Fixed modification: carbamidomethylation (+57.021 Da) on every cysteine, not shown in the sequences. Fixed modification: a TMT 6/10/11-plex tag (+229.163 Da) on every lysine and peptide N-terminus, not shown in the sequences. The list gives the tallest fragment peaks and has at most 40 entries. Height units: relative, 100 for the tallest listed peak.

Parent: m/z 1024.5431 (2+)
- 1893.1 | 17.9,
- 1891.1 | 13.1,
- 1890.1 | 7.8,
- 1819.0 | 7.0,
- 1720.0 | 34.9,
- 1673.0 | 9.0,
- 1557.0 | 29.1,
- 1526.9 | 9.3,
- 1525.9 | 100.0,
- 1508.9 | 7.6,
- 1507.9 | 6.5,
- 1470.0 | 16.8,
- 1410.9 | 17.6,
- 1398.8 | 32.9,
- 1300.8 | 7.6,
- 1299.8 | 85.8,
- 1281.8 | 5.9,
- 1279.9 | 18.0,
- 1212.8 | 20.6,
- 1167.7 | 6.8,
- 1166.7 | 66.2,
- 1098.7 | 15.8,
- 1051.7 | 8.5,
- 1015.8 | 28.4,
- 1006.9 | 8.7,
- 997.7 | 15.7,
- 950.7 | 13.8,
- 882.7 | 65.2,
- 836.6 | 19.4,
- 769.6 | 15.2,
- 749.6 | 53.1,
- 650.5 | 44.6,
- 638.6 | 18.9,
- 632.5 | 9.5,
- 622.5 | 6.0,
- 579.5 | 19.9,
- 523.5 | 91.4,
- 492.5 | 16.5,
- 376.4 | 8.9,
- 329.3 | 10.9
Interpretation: VYSAVSNTDLMDFK (very high)
Monoisotopic mass: 2047.0702 Da
Explained intensity: 94%
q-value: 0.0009
Protein: Natriuretic peptides A (Nppa, P05125)
Location: 27-40
Species: Mus musculus
Termini: one end was not made by the enzyme
Peak identities:
b1	329.3
y1	376.4
b2	492.5
y2	523.5
b3	579.5
a4	622.5
b4-H2O	632.5
y3	638.6
b4	650.5
b5	749.6
y4	769.6
b6	836.6
y5	882.7
b7	950.7
y6	997.7
precursor-H2O^2	1015.8
b8	1051.7
y7	1098.7
b9	1166.7
b9 M+1	1167.7
y8	1212.8
b10	1279.9
y9-H2O	1281.8
y9	1299.8
y9 M+1	1300.8
y10	1398.8
b11	1410.9
y11	1470.0
b12-H2O	1507.9
b12-NH3	1508.9
b12	1525.9
b12 M+1	1526.9
y12	1557.0
b13	1673.0
y13	1720.0

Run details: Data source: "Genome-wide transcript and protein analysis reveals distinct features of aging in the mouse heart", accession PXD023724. Material from Mus musculus was analysed. The sample: strain: Diversity Outbred; material: heart; mixed in run: 10 mice of ages 6, 12 and 18 months, both sexes. The digestion used trypsin. Recorded with CID fragmentation (instrument: Orbitrap Fusion). Low-resolution MS/MS; allow 0.5 m/z on fragment masses.